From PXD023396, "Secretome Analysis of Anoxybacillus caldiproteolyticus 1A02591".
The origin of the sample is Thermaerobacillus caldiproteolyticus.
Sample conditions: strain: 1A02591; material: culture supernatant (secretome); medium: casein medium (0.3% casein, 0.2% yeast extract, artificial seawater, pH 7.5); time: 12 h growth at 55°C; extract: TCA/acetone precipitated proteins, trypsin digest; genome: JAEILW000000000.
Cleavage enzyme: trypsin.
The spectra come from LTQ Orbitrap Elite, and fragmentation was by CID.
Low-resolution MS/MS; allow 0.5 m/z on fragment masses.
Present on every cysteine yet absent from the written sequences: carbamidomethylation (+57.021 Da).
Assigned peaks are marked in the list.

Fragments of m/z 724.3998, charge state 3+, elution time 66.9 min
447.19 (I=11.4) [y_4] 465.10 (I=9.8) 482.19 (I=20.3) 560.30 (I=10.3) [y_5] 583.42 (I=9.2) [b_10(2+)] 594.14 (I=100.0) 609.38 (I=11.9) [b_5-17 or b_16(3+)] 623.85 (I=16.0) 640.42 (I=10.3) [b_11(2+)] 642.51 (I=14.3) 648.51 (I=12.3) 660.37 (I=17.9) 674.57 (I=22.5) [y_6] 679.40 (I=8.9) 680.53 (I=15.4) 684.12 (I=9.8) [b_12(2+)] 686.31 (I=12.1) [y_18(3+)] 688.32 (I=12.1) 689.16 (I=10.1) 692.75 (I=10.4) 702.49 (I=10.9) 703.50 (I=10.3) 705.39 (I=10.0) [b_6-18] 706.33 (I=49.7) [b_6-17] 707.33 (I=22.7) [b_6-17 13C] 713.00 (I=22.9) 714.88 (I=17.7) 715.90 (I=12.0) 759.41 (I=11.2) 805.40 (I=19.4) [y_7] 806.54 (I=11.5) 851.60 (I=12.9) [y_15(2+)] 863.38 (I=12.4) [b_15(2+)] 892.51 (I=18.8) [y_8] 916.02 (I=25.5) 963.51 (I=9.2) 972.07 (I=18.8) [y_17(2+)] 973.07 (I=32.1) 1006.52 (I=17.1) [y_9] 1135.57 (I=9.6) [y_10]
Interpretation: DIIKRPVITENSMNLTAQK
Estimated confidence: 99%
Modified residues: none
Precursor error: -0.2 ppm
Explained intensity: 41%
Bond coverage: 10 of 18
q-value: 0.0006
Source protein: Large ribosomal subunit protein uL23 (rplW, A0A7W0C115)
Organism: Thermaerobacillus caldiproteolyticus
Precursor neutral mass: 2170.178 Da
Order not fixed by the main ion series: I3-K4, R5-T9, T16-K19